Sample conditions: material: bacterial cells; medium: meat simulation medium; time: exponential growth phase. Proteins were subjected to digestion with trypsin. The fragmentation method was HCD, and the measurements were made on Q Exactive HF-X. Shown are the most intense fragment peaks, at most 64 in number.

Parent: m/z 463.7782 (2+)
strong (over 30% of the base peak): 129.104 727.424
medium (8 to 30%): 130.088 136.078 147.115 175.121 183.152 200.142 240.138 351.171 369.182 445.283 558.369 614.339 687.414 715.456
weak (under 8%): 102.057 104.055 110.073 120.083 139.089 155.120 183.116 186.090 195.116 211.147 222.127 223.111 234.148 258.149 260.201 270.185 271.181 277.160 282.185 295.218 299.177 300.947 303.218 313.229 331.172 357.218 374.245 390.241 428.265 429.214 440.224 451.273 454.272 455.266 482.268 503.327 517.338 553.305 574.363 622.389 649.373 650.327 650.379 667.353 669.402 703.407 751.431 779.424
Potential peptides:
1. (-17.03)-QKELANLK 0.99
Mods: cyclisation to pyroglutamate on the N-terminus
Molecular formula: C41H71N11O13
Calculated monoisotopic mass: 925.5233 Da
Bond coverage: 6 of 7
Source protein: Uncharacterized protein (BTBSAS_40023, A0A1D2LM33)
Protein positions: 13-20
Organism: Brochothrix thermosphacta
Neutral mass: 925.542 Da
Peak labels:
129.104  y1-H2O
240.138  b2
445.283  y4
687.414  y6
147.115  y1
558.369  y5
130.088  y1-NH3
369.182  b3
351.171  b3-H2O
374.245  y3
222.127  b2-H2O
260.201  y2
102.057  imm(E)
482.268  b4
454.272  a4
455.266  p-NH3++
223.111  b2-NH3
299.177  int(LAN)
669.402  y6-H2O
277.160  b5++
357.218  y3-NH3
667.353  b6
553.305  b5
650.327  b6-NH3